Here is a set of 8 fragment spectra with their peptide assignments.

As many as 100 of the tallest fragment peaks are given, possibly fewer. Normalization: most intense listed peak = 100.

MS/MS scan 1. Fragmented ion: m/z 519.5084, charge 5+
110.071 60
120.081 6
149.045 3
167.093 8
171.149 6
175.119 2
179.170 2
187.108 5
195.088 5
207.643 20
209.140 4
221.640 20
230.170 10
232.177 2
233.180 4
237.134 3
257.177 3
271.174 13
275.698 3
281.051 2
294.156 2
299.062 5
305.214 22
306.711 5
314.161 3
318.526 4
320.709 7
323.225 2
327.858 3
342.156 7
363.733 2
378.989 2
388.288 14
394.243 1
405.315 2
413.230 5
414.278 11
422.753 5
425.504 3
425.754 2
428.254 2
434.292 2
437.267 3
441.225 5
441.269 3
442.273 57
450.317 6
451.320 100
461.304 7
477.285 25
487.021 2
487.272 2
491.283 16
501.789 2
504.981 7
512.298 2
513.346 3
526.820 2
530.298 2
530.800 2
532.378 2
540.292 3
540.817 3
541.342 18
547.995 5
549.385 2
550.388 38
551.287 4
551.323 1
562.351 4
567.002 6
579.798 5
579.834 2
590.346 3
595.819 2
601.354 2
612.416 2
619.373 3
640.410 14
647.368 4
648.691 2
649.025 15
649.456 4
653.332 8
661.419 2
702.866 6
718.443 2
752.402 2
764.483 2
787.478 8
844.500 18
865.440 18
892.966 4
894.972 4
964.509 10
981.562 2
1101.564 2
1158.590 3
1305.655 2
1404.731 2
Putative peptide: [+304.2071]-HVVFGHVK[+304.2071]EGMDVVK[+304.2071]
Posterior probability: 0.99
Close rivals: none close
Precursor error: +0.9 ppm
Bond coverage: 14 of 14
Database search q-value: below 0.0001
Protein's organism: Homo sapiens
Annotated peaks: {"y1": 451.32, "H immonium": 110.07, "b1": 442.27, "y2": 550.39, "cleaved tag": 305.21, "b1²⁺": 221.64, "b2": 541.34, "b5": 844.50, "b6²⁺": 491.28, "b12³⁺": 649.03, "b3": 640.41, "b2²⁺": 271.17, "a1": 414.28, "GH-CO internal": 167.09, "b4": 787.48, "b8³⁺": 504.98, "b3²⁺": 320.71, "FGH internal": 342.16, "b10³⁺": 567.00, "F immonium": 120.08, "GH internal": 195.09, "VFGH internal": 441.23, "b5²⁺": 422.75, "b9³⁺": 548.00, "HV-CO internal": 209.14, "K[+304.2071]E internal": 562.35, "y3": 649.46, "a2": 513.35, "K[+304.2071]EG internal": 619.37, "b7²⁺": 540.82, "b6³⁺": 327.86, "y2²⁺": 275.70, "HV internal": 237.13, "y2-H2O": 532.38, "b6": 981.56, "GHV internal": 294.16, "a3": 612.42, "y4": 764.48, "y1-NH3": 434.29, "VK[+304.2071]E internal": 661.42, "VK[+304.2071]EG internal": 718.44, "b4²⁺": 394.24}

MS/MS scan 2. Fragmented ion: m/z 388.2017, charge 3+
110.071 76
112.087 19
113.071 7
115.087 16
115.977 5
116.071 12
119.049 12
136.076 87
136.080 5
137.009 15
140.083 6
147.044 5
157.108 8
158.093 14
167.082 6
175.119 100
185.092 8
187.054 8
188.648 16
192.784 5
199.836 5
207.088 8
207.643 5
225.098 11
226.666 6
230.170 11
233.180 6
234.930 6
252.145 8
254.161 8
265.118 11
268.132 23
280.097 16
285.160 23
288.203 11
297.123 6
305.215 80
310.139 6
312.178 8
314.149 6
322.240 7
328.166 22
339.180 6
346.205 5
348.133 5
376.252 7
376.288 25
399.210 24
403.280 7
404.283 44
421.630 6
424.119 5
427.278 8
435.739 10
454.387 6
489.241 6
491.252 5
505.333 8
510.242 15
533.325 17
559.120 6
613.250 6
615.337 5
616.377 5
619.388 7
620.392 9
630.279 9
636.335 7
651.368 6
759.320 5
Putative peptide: [+304.2071]-VECQSHR
Posterior probability: 0.99
Close rivals: none close
Precursor error: -4.5 ppm
Bond coverage: 6 of 6
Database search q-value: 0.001
Protein's organism: Homo sapiens
Annotated peaks: {"y1": 175.12, "cleaved tag": 305.22, "H immonium": 110.07, "b1": 404.28, "a1": 376.29, "y3": 399.21, "R-NH3 immonium": 112.09, "b2": 533.33, "y4-NH3": 510.24, "y1-NH3": 158.09, "y5": 630.28, "y2": 312.18, "y1-H2O": 157.11, "a2": 505.33, "b3": 636.34, "y5-NH3": 613.25, "y6": 759.32}

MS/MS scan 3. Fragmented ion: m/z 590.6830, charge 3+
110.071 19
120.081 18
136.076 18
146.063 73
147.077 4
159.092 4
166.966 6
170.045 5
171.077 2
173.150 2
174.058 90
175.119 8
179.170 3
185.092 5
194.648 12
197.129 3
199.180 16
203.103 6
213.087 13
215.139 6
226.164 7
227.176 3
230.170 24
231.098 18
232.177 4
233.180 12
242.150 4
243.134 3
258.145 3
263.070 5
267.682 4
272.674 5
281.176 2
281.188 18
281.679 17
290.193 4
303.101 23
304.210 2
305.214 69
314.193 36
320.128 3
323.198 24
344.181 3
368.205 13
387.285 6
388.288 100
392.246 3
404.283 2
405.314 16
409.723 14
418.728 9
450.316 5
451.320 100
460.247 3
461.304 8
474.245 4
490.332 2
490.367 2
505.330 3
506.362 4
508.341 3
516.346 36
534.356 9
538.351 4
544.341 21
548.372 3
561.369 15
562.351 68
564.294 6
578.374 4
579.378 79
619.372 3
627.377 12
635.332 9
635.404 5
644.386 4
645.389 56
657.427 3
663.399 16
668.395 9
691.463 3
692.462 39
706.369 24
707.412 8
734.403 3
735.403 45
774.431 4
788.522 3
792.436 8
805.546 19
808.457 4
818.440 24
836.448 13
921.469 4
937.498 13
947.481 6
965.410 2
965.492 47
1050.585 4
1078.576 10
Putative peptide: [+42.0106]-MEK[+304.2071]TELIQK[+304.2071]
Posterior probability: 0.99
Close rivals: none close
Precursor error: +1.0 ppm
Bond coverage: 8 of 8
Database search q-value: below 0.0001
Protein's organism: Homo sapiens
Annotated peaks: {"y1": 451.32, "b1": 174.06, "y2": 579.38, "a1": 146.06, "cleaved tag": 305.21, "y2-NH3": 562.35, "EK[+304.2071]T-H2O internal": 645.39, "b5": 965.49, "b3": 735.40, "y3": 692.46, "K[+304.2071]T-H2O internal": 516.35, "b4-H2O": 818.44, "b2": 303.10, "y4": 805.55, "TE internal": 231.10, "y2-NH3²⁺": 281.68, "LI-CO internal": 199.18, "EK[+304.2071]T internal": 663.40, "y2-H2O": 561.37, "b4-H2O²⁺": 409.72, "b4": 836.45, "a5": 937.50, "b3²⁺": 368.21, "TE-H2O internal": 213.09, "b6": 1078.58, "K[+304.2071]T internal": 534.36, "b4²⁺": 418.73, "a3": 707.41, "EK[+304.2071]TE internal": 792.44, "y1²⁺": 226.16, "EL-CO internal": 215.14, "TE-CO internal": 203.10, "b5-H2O": 947.48, "K[+304.2071]T-CO internal": 506.36, "a4": 808.46, "y2²⁺": 290.19, "a6": 1050.59, "IQ internal": 242.15, "b5-H2O²⁺": 474.25, "LI internal": 227.18, "TEL internal": 344.18, "EL internal": 243.13, "y4-NH3": 788.52}

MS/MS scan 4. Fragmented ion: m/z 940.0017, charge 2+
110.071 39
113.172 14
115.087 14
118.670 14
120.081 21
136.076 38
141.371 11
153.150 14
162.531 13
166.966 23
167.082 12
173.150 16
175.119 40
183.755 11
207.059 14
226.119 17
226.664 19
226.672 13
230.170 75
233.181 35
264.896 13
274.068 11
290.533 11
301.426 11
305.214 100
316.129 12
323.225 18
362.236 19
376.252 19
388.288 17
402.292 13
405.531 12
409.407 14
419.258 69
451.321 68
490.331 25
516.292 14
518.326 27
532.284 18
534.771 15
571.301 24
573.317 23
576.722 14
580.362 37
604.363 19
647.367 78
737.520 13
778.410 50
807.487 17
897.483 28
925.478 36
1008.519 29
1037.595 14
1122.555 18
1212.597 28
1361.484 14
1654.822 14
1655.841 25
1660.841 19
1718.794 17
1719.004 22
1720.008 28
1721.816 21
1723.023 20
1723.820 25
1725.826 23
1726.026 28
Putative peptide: [+304.2071]-NVEMFM[+15.9949]NIEK[+304.2071]
Posterior probability: 0.99
Close rivals: none close
Precursor error: +0.6 ppm
Bond coverage: 8 of 9
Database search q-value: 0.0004
Protein's organism: Homo sapiens
Annotated peaks: {"cleaved tag": 305.21, "b3": 647.37, "b1": 419.26, "y1": 451.32, "b4": 778.41, "y2": 580.36, "b5": 925.48, "b6-CH4SO": 1008.52, "a5": 897.48, "b2": 518.33, "a2": 490.33, "F immonium": 120.08, "b7-CH4SO": 1122.56, "y4": 807.49, "y6-CH4SO": 1037.60}

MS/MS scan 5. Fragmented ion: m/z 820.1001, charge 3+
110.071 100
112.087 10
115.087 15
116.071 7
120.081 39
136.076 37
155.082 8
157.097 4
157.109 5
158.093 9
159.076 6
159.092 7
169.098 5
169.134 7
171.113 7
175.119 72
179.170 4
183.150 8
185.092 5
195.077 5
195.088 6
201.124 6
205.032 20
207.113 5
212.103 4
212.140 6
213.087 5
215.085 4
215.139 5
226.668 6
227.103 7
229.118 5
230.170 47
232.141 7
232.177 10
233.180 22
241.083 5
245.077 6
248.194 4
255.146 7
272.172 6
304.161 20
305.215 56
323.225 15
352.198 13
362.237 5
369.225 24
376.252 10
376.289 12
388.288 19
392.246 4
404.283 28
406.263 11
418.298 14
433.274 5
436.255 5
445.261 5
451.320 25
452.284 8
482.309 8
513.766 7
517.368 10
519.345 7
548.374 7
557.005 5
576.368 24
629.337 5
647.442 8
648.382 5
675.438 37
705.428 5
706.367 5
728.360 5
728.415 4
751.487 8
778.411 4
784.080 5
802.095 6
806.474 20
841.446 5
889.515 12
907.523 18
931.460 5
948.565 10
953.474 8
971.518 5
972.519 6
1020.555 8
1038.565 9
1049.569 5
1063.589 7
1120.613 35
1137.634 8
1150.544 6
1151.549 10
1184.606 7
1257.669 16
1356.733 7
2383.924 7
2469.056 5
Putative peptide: [+304.2071]-TIGVMTMVHGDNM[+15.9949]GLVLPPR
Posterior probability: 0.99
Close rivals: none close
Precursor error: -3.3 ppm
Bond coverage: 14 of 19
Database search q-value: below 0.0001
Protein's organism: Homo sapiens
Annotated peaks: {"H immonium": 110.07, "y1": 175.12, "cleaved tag": 305.22, "b4": 675.44, "y11-CH4SO": 1120.61, "b3": 576.37, "y3": 369.23, "b5": 806.47, "b6": 907.52, "y12-CH4SO": 1257.67, "y3-NH3": 352.20, "b6-H2O": 889.52, "b1": 406.26, "R-NH3 immonium": 112.09, "y9-CH4SO": 948.57, "y1-NH3": 158.09, "b7": 1038.57, "a4": 647.44, "b8": 1137.63, "b7-H2O": 1020.56, "y7": 751.49, "y4": 482.31, "y10-CH4SO": 1063.59, "y13-CH4SO": 1356.73, "a3": 548.37, "y2-NH3": 255.15, "b2": 519.35, "y11": 1184.61, "y2": 272.17, "y1-H2O": 157.11}

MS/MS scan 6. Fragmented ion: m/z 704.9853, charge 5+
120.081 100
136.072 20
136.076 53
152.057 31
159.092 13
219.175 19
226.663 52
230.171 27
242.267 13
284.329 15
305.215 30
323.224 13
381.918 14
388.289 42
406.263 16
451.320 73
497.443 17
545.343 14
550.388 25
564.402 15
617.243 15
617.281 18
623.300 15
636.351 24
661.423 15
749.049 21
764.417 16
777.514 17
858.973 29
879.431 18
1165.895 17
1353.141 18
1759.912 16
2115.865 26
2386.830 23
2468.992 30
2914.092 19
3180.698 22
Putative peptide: [+304.2071]-TTEQDLK[+304.2071]EYFSTFGEVLM[+15.9949]VQVK[+304.2071]
Posterior probability: 0.90
Close rivals: none close
Precursor error: -2.6 ppm
Bond coverage: 8 of 21
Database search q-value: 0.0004
Protein's organism: Homo sapiens
Annotated peaks: {"F immonium": 120.08, "y1": 451.32, "Y immonium": 136.08, "cleaved tag": 305.22, "b9²⁺": 858.97, "y2": 550.39, "b3": 636.35, "b5": 879.43, "y4": 777.51, "b1": 406.26, "b4": 764.42, "y3-NH3": 661.42}

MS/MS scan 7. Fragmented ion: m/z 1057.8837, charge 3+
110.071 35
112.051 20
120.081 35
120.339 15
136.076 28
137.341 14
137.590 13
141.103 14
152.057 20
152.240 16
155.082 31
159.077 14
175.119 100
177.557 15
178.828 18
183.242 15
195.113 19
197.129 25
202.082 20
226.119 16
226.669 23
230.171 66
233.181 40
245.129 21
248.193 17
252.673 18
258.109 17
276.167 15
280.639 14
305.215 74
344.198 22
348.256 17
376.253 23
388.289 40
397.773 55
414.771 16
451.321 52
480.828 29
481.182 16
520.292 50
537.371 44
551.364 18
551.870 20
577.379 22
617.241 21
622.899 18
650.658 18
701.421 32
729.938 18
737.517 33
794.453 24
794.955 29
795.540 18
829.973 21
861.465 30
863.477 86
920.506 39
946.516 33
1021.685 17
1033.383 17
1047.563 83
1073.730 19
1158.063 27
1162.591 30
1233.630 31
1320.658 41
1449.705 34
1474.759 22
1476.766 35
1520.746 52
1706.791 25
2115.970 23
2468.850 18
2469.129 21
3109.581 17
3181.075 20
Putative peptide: [+304.2071]-K[+304.2071]GPPLGGGEGEAESADTM[+15.9949]PFVMLTR
Posterior probability: 0.90
Close rivals: none close
Precursor error: +1.8 ppm
Bond coverage: 11 of 24
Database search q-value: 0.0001
Protein's organism: Homo sapiens
Annotated peaks: {"y1": 175.12, "y7": 863.48, "y9-CH4SO": 1047.56, "cleaved tag": 305.22, "b2²⁺": 397.77, "y14-CH4SO": 1520.75, "y4": 520.29, "y12-CH4SO": 1320.66, "F immonium": 120.08, "y13-CH4SO": 1449.71, "b1": 737.52, "y8-CH4SO": 946.52, "b9²⁺": 701.42, "y11-CH4SO": 1233.63, "y10-CH4SO": 1162.59, "b11²⁺ 13C": 794.96, "b11²⁺": 794.45, "PFV internal": 344.20, "b12²⁺": 829.97, "b5²⁺ 13C": 551.87, "b10²⁺": 729.94, "b5²⁺": 551.36, "GEA internal": 258.11, "y2": 276.17}

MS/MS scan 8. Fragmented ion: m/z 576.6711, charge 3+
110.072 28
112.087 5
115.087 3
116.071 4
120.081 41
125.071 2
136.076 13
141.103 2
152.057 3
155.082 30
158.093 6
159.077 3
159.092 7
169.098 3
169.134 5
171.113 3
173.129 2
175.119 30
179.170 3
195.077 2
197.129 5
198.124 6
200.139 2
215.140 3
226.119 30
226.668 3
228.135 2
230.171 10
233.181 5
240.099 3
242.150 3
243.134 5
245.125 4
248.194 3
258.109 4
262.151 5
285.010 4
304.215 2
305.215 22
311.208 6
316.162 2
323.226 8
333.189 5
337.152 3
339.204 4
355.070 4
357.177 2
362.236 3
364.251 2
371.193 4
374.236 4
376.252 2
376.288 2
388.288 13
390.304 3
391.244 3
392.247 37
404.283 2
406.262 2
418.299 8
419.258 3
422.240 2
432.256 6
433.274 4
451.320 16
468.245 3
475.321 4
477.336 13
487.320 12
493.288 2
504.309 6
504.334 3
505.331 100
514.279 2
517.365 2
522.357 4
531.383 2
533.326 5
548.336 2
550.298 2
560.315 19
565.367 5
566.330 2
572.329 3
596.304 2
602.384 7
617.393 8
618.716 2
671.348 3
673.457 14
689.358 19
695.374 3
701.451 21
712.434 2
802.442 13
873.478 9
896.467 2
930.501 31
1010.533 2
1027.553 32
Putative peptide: [+304.2071]-SLPVPGALEQVASR
Posterior probability: 0.99
Close rivals: none close
Precursor error: +0.7 ppm
Bond coverage: 13 of 13
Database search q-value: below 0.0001
Annotated peaks: {"b2": 505.33, "b1": 392.25, "y10": 1027.55, "y9": 930.50, "PG internal": 155.08, "PGA internal": 226.12, "y1": 175.12, "cleaved tag": 305.22, "b4": 701.45, "y6": 689.36, "y5": 560.32, "a4": 673.46, "y7": 802.44, "a2": 477.34, "b2-H2O": 487.32, "y8": 873.48, "b3": 602.38, "y1-NH3": 158.09, "y4": 432.26, "y2": 262.15, "PV internal": 197.13, "LE internal": 243.13, "R-NH3 immonium": 112.09, "y3": 333.19, "PV-CO internal": 169.13, "PGAL internal": 339.20, "y2-NH3": 245.13, "EQ internal": 258.11, "LEQ internal": 371.19, "PGALE internal": 468.25, "LE-CO internal": 215.14, "y6-H2O": 671.35, "AS internal": 159.08, "GAL internal": 242.15, "VA internal": 171.11, "EQ-H2O internal": 240.10, "a1": 364.25, "y10²⁺": 514.28, "y3-NH3": 316.16, "y10-NH3": 1010.53, "PVPGA internal": 422.24, "PGALEQ internal": 596.30, "QV-CO internal": 200.14, "QV internal": 228.14, "EQV internal": 357.18}

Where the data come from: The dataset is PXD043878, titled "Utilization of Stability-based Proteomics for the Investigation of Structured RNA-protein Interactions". Taxon: Homo sapiens. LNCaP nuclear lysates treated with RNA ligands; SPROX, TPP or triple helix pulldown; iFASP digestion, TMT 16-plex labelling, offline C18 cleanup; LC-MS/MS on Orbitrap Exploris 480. Recorded for this sample: strain: LNCaP; material: nuclear lysate. The protease here was trypsin. The spectra come from Orbitrap Exploris 480, and fragmentation was by HCD.